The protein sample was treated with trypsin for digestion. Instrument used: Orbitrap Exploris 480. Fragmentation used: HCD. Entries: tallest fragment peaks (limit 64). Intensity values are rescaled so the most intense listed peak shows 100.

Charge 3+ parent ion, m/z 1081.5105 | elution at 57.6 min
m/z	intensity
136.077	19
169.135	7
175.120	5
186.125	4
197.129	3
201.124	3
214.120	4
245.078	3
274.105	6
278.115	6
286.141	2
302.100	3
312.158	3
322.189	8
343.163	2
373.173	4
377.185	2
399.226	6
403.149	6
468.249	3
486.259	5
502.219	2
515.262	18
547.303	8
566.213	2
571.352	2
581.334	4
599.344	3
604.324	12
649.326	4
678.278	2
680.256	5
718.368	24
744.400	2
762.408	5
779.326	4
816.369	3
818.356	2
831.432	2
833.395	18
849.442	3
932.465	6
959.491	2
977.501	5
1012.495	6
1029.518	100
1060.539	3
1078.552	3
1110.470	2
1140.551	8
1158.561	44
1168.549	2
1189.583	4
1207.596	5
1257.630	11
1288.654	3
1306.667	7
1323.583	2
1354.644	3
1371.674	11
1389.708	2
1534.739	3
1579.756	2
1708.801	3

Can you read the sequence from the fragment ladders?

Since the precursor at m/z 1081.5105 has charge 3+, its neutral mass is 3241.510 Da.

Reading from the C-terminal end, the y series starts at water plus a proton (19.018):
y1 175.120: +156.102 = R
y2 322.189: +147.069 = F
y(n) 547.303: +225.114 = a gap that could be P + Q
y(n) 604.324: +57.021 = G
y(n) 718.368: +114.044 = N
y(n) 833.395: +115.027 = D
y(n) 932.465: +99.070 = V
y(n) 1029.518: +97.053 = P
y(n) 1158.561: +129.043 = E
y(n) 1257.630: +99.069 = V
y(n) 1371.674: +114.044 = N
y(n) 1534.739: +163.065 = Y
From the final y ion to the whole peptide (MH+): 1707.78 = a gap of unknown composition

b series read N-terminus first; origin at a proton (1.007):
b(n) 399.226: +398.219 = a gap of unknown composition
b(n) 486.259: +87.033 = S
b(n) 599.344: +113.085 = L/I
b(n) 762.408: +163.064 = Y
b(n) 849.442: +87.034 = S
b(n) 977.501: +128.059 = a gap that could be Q, or A + G
b(n) 1078.552: +101.051 = T
b(n) 1207.596: +129.044 = E
b(n) 1306.667: +99.071 = V
b(n) 1579.756: +273.089 = a gap of unknown composition
b(n) 1708.801: +129.045 = E

So far the sequence reads [398.219 Da]SLYS[128.059 Da]TEV[273.089 Da]EYNVEPVDNG[225.114 Da]FR, with masses in place of the unread parts. Mass does not tell L from I, so L stands for either.

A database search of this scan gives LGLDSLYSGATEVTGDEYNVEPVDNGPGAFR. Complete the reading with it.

LGLD weighs 398.217, for the gap of 398.219.
GA weighs 128.059, for the gap of 128.059.
TGD weighs 273.096, for the gap of 273.089.
PGA weighs 225.111, for the gap of 225.114.
Its calculated mass is 3241.505 Da, and the precursor gives 3241.510.

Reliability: 0.99
Annotated peaks:
175.12 y_1
322.19 y_2
547.30 y_5
604.32 y_6
718.37 y_7
833.40 y_8
932.47 y_9
1029.52 y_10
515.26 y_10++
1158.56 y_11
1257.63 y_12
1371.67 y_13
1534.74 y_14
399.23 b_4
486.26 b_5
599.34 b_6
762.41 b_7
849.44 b_8
977.50 b_10
1078.55 b_11
1207.60 b_12
1306.67 b_13
1579.76 b_16
1708.80 b_17
816.37 y_8-NH3
1012.50 y_10-NH3
1140.55 y_11-H2O
1354.64 y_13-NH3
468.25 b_5-H2O
581.33 b_6-H2O
744.40 b_7-H2O
831.43 b_8-H2O
959.49 b_10-H2O
1060.54 b_11-H2O
1189.58 b_12-H2O
1288.65 b_13-H2O
1389.71 b_14-H2O
571.35 a_6
169.14 int(PV-CO)
186.13 int(NV-CO)
197.13 int(PV)
201.12 int(SL)
214.12 int(NV)
245.08 int(DE)
274.11 int(TGD)
278.12 int(YN)
286.14 int(GLD)
302.10 int(GDE)
312.16 int(PVD)
343.16 int(NVE)
373.17 int(GLDS)
377.19 int(YNV)
403.15 int(TGDE)
136.08 imm. Y